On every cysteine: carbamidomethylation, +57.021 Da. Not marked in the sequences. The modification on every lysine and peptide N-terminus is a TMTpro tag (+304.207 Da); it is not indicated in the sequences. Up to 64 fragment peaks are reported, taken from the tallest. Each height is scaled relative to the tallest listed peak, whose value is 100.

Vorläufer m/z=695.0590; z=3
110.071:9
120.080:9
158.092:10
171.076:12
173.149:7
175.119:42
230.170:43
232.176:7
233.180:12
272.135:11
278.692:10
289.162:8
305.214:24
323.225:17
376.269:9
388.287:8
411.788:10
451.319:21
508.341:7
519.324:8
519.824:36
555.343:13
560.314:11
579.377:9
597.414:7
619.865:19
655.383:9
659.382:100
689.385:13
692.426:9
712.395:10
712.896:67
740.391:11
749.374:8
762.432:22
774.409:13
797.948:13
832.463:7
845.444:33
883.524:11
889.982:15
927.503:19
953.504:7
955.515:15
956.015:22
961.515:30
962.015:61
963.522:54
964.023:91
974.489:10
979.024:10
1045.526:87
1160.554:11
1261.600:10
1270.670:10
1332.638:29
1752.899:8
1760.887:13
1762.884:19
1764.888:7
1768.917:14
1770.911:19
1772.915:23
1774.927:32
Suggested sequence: not identified
Neutral mass: 2082.155 Da

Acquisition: Material from Homo sapiens was analysed. Protease for the digest: trypsin. Measured on Orbitrap Exploris 480 (HCD).